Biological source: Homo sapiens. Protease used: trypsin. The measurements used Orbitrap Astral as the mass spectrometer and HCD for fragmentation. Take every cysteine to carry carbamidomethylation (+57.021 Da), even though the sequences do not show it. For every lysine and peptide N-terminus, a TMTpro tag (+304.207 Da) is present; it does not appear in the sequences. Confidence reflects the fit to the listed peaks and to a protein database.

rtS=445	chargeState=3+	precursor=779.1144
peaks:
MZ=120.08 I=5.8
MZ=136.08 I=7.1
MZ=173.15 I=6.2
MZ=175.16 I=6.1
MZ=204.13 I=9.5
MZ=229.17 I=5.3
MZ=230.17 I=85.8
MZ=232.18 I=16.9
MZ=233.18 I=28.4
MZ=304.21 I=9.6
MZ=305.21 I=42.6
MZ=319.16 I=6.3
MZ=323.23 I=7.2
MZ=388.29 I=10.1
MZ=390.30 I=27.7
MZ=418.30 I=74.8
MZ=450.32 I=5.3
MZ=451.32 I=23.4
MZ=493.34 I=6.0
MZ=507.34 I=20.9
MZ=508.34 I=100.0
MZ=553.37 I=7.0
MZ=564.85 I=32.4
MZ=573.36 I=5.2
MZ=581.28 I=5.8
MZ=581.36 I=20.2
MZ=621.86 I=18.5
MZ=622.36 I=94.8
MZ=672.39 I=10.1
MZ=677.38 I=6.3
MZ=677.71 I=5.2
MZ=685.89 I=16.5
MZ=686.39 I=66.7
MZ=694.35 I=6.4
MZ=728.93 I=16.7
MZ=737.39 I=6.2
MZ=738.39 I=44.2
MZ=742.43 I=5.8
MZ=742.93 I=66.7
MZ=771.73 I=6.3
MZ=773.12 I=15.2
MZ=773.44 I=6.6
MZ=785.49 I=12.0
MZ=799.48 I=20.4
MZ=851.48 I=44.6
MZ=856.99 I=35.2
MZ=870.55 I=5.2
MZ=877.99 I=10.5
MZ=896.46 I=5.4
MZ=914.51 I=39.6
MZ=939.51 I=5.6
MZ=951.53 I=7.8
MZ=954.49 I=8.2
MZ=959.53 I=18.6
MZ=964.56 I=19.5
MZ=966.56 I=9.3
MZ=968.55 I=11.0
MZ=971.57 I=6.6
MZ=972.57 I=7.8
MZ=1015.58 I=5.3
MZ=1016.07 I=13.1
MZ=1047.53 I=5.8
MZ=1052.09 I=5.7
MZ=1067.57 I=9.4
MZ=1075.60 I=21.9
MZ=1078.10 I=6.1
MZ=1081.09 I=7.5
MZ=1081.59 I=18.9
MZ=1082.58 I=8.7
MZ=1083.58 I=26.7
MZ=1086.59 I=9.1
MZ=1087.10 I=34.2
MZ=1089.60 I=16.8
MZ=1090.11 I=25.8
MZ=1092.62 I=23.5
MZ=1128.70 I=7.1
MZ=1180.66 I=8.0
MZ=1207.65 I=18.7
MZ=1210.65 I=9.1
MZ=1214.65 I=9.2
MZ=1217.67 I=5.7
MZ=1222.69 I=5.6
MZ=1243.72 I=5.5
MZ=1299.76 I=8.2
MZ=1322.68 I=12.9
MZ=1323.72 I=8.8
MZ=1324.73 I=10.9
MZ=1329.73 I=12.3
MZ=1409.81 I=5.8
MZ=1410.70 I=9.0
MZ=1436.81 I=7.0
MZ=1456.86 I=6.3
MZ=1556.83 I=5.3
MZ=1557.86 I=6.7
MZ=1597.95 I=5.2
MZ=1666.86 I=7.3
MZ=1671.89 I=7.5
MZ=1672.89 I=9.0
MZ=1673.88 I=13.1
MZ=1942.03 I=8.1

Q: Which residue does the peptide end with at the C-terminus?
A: The residue is lysine (K).

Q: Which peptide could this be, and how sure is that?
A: LYKDDQLLDDGK - 99%

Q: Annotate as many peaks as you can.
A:
451.32 y1
508.34 y2
738.39 y4
851.48 y5
964.56 y6
1092.62 y7
1207.65 y8
1322.68 y9
877.99 y10++
959.53 y11++
418.30 b1
581.36 b2
507.34 b3++
1128.70 b4
564.85 b4++
1243.72 b5
622.36 b5++
686.39 b6++
742.93 b7++
1597.95 b8
799.48 b8++
856.99 b9++
914.51 b10++
1075.60 y7-NH3
677.38 b6-H2O++
390.30 a1
553.37 a2
773.12 precursor-H2O+++
773.44 precursor-NH3+++
136.08 immonium Y
305.21 cleaved tag

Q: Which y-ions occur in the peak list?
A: y1, y2, y4, y5, y6, y7, y8, y9, y10 and y11.